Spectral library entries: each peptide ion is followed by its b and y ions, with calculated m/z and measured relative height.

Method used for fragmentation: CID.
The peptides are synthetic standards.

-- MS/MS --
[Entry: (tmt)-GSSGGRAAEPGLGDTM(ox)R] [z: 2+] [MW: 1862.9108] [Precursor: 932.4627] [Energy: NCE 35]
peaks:
(423.202, 28.6) (y3)
(862.409, 57.1) (y8)
(1002.517, 85.7) (b9)
(1441.723, 100.0) (b14)

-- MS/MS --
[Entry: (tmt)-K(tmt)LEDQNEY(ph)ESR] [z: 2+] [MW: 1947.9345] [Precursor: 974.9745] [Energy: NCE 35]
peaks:
(587.428, 14.0) (b1)
(593.845, 1.0) (b6++)
(634.223, 9.0) (y4)
(658.367, 2.0) (b7++)
(700.512, 8.0) (b2)
(763.266, 2.0) (y5)
(779.881, 2.0) (b8++)
(829.555, 18.0) (b3)
(844.403, 3.0) (b9++)
(877.309, 6.0) (y6)
(887.919, 7.0) (b10++)
(944.582, 100.0) (b4)
(1005.367, 3.0) (y7)
(1072.640, 5.0) (b5)
(1120.394, 11.0) (y8)
(1186.683, 5.0) (b6)
(1249.437, 2.0) (y9)
(1315.726, 11.0) (b7)
(1362.521, 9.0) (y10)
(1558.755, 1.0) (b8)
(1687.798, 5.0) (b9)
(1774.830, 2.0) (b10)

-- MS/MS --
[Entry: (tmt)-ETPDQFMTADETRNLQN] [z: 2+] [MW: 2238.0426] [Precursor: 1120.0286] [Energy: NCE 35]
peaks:
(359.213, 13.2) (b1)
(460.260, 22.6) (b2)
(644.347, 3.8) (y5)
(672.340, 100.0) (b4)
(720.333, 1.9) (y12++)
(745.395, 18.9) (y6)
(784.362, 3.8) (y13++)
(800.399, 15.1) (b5)
(841.876, 3.8) (y14++)
(874.438, 56.6) (y7)
(876.409, 20.8) (b13++)
(890.402, 3.8) (y15++)
(933.430, 18.9) (b14++)
(940.926, 3.8) (y16++)
(947.467, 17.0) (b6)
(989.465, 30.2) (y8)
(989.973, 15.1) (b15++)
(1054.002, 100.0) (b16++)
(1060.502, 11.3) (y9)
(1078.508, 37.7) (b7)
(1161.549, 13.2) (y10)
(1179.555, 9.4) (b8)
(1250.592, 7.6) (b9)
(1292.590, 9.4) (y11)
(1365.619, 67.9) (b10)
(1439.658, 7.6) (y12)
(1494.662, 20.8) (b11)
(1567.717, 24.5) (y13)
(1595.710, 1.9) (b12)
(1779.797, 13.2) (y15)
(1880.844, 5.7) (y16)

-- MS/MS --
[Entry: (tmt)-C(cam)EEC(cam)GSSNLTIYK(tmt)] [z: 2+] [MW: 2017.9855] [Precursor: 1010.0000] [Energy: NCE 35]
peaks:
(376.276, 42.0) (y1)
(390.201, 15.0) (b1)
(490.803, 9.0) (y6++)
(519.243, 27.0) (b2)
(539.339, 100.0) (y2)
(648.286, 53.0) (b3)
(652.423, 38.0) (y3)
(753.471, 54.0) (y4)
(808.317, 21.0) (b4)
(815.403, 3.0) (y12++)
(865.338, 21.0) (b5)
(866.555, 30.0) (y5)
(952.370, 29.0) (b6)
(980.598, 22.0) (y6)
(1039.402, 11.0) (b7)
(1067.630, 28.0) (y7)
(1153.445, 40.0) (b8)
(1154.662, 36.0) (y8)
(1211.683, 30.0) (y9)
(1266.529, 41.0) (b9)
(1367.577, 41.0) (b10)
(1371.714, 34.0) (y10)
(1480.661, 40.0) (b11)
(1500.757, 20.0) (y11)
(1629.799, 12.0) (y12)
(1643.724, 29.0) (b12)

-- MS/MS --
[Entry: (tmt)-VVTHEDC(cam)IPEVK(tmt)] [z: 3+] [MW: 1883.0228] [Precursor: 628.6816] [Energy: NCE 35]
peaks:
(351.223, 15.0) (y4++)
(376.276, 9.0) (y1)
(398.232, 3.0) (b5++)
(407.765, 1.0) (y5++)
(455.745, 13.0) (b6++)
(475.344, 8.0) (y2)
(529.355, 2.0) (b3)
(535.761, 46.0) (b7++)
(592.303, 81.0) (b8++)
(604.387, 5.0) (y3)
(640.829, 1.0) (b9++)
(666.414, 3.0) (b4)
(701.440, 100.0) (y4)
(705.350, 5.0) (b10++)
(754.884, 8.0) (b11++)
(795.456, 2.0) (b5)
(814.524, 3.0) (y5)
(910.483, 1.0) (b6)
(974.554, 2.0) (y6)
(1070.514, 1.0) (b7)
(1089.581, 1.0) (y7)
(1183.598, 9.0) (b8)

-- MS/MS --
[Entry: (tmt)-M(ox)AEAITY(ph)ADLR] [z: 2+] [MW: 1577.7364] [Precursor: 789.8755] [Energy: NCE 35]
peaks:
(288.203, 95.0) (y2)
(359.152, 1.0) (y5++)
(377.206, 6.0) (b1)
(403.230, 2.0) (y3)
(448.243, 4.0) (b2)
(474.267, 3.0) (y4)
(577.285, 15.0) (b3)
(648.322, 13.0) (b4)
(717.297, 27.0) (y5)
(761.406, 19.0) (b5)
(818.344, 10.0) (y6)
(862.454, 6.0) (b6)
(931.428, 9.0) (y7)
(1002.466, 21.0) (y8)
(1105.484, 2.0) (b7)
(1131.508, 6.0) (y9)
(1176.521, 4.0) (b8)
(1202.545, 13.0) (y10)
(1291.548, 100.0) (b9)
(1404.632, 15.0) (b10)

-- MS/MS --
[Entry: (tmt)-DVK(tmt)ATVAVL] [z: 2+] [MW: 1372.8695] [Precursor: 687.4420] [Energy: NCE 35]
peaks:
(345.197, 3.0) (b1)
(401.276, 2.0) (y4)
(436.784, 3.0) (b4++)
(465.813, 2.0) (y7++)
(487.308, 13.0) (b5++)
(515.347, 2.0) (y8++)
(536.842, 31.0) (b6++)
(572.361, 58.0) (b7++)
(573.361, 55.0) (y6)
(621.895, 100.0) (b8++)
(930.619, 1.0) (y7)
(1029.687, 3.0) (y8)
(1072.677, 1.0) (b6)
(1143.714, 1.0) (b7)

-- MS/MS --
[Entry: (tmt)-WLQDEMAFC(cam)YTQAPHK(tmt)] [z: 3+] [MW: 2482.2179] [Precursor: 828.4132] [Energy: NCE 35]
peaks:
(257.171, 4.0) (y2++)
(305.697, 10.7) (y3++)
(341.216, 1.3) (y4++)
(376.276, 32.0) (y1)
(416.250, 4.0) (b1)
(455.769, 4.0) (y6++)
(513.335, 16.0) (y2)
(529.334, 4.0) (b2)
(537.301, 2.7) (y7++)
(610.387, 100.0) (y3)
(617.316, 6.7) (y8++)
(657.392, 6.7) (b3)
(681.424, 22.7) (y4)
(690.850, 4.0) (y9++)
(726.369, 4.0) (y10++)
(772.419, 17.3) (b4)
(791.889, 14.7) (y11++)
(809.483, 17.3) (y5)
(856.410, 5.3) (y12++)
(901.462, 21.3) (b5)
(910.531, 12.0) (y6)
(913.924, 2.7) (y13++)
(977.953, 2.7) (y14++)
(1032.502, 17.3) (b6)
(1034.495, 8.0) (y15++)
(1054.482, 9.3) (b15++)
(1073.594, 6.7) (y7)
(1103.539, 30.7) (b7)
(1233.625, 5.3) (y8)
(1250.608, 26.7) (b8)
(1380.693, 1.3) (y9)
(1410.638, 9.3) (b9)
(1573.702, 2.7) (b10)
(1674.749, 1.3) (b11)
(1802.808, 1.3) (b12)
(1873.845, 5.3) (b13)

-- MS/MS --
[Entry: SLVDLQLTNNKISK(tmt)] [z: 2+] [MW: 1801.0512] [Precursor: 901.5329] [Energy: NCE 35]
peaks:
(300.192, 2.0) (b3)
(376.276, 79.0) (y1)
(415.219, 29.0) (b4)
(528.303, 29.0) (b5)
(573.856, 100.0) (y8++)
(576.392, 5.0) (y3)
(637.885, 45.0) (y9++)
(656.361, 3.0) (b6)
(670.383, 2.0) (b12++)
(694.427, 98.0) (y10++)
(713.899, 3.0) (b13++)
(751.941, 2.0) (y11++)
(769.445, 3.0) (b7)
(801.475, 3.0) (y12++)
(818.530, 1.0) (y5)
(858.017, 7.0) (y13++)
(870.493, 70.0) (b8)
(984.536, 1.0) (b9)
(1098.579, 1.0) (b10)
(1146.704, 45.0) (y8)
(1274.763, 21.0) (y9)
(1387.847, 3.0) (y10)
(1426.790, 21.0) (b13)
(1502.874, 2.0) (y11)

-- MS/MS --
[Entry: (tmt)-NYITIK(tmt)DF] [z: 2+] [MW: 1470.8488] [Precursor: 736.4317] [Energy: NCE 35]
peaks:
(344.213, 9.0) (b1)
(507.276, 14.0) (b2)
(596.379, 10.0) (b6++)
(620.361, 12.0) (b3)
(638.371, 10.0) (y3)
(653.892, 100.0) (b7++)
(721.408, 6.0) (b4)
(751.455, 5.0) (y4)
(834.492, 5.0) (b5)
(852.503, 16.0) (y5)
(965.587, 10.0) (y6)
(1128.650, 6.0) (y7)

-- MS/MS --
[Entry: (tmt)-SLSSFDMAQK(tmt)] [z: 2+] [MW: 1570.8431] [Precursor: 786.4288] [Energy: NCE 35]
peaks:
(317.202, 10.0) (b1)
(376.276, 35.0) (y1)
(430.286, 13.0) (b2)
(504.334, 16.0) (y2)
(517.318, 13.0) (b3)
(528.273, 1.0) (y7++)
(575.371, 22.0) (y3)
(604.350, 12.0) (b4)
(628.331, 4.0) (y9++)
(706.412, 100.0) (y4)
(751.419, 9.0) (b5)
(821.439, 14.0) (y5)
(866.446, 100.0) (b6)
(968.507, 12.0) (y6)
(997.486, 21.0) (b7)
(1055.539, 23.0) (y7)
(1068.523, 17.0) (b8)
(1142.571, 27.0) (y8)
(1196.582, 20.0) (b9)
(1255.655, 13.0) (y9)